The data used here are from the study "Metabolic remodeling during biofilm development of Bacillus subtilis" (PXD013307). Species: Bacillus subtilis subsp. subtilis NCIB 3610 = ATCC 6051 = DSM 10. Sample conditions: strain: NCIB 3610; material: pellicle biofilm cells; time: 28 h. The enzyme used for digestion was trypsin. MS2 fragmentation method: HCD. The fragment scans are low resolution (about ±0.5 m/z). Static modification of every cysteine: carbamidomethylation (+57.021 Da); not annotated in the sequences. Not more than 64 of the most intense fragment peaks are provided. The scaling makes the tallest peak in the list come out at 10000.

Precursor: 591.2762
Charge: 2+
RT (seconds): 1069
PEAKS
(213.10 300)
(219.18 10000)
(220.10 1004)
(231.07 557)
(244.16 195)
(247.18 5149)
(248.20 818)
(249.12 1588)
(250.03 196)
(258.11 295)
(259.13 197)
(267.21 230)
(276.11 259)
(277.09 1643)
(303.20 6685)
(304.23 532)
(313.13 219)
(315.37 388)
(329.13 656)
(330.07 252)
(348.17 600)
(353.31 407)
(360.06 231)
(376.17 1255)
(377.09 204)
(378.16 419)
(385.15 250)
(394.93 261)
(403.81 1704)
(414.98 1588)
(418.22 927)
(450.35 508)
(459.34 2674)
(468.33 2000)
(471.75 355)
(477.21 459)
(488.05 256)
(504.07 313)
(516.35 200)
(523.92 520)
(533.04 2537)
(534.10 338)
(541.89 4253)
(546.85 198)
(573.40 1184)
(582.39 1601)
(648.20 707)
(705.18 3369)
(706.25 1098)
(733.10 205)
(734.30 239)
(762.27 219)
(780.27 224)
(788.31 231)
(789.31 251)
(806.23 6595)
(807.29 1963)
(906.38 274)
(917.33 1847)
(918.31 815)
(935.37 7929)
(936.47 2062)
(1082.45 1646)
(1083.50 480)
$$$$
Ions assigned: 303.20 is y2 +KR; 418.22 is y3 +D; 648.20 is y5 +DD; 705.18 is y6 +G; 353.31 is y6++; 806.23 is y7 +T; 403.81 is y7++; 935.37 is y8 +E; 468.33 is y8++; 1082.45 is y9 +F; 541.89 is y9++; 247.18 is b2 +VF; 376.17 is b3 +E; 477.21 is b4 +T; 788.31 is y7-H2O; 789.31 is y7-NH3; 917.33 is y8-H2O; 219.18 is a2; 348.17 is a3; 459.34 is y8-H2O++ or b4-H2O; 582.39 is precursor-H2O++; 377.09 is b3 M+1; 706.25 is y6 M+1; 807.29 is y7 M+1; 936.47 is y8 M+1; 1083.50 is y9 M+1
Assignment: VFETGDDDKR [high]
Modified residues: none | Molecular formula: C49H76N14O20 | Theoretical neutral mass: 1180.5360 Da | Share of listed intensity explained: 76% | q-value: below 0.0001 | Protein match: Uncharacterized HTH-type transcriptional regulator YugG (yugG, O05236) | Position in protein: 152-161 | Precursor neutral mass: 1180.538 Da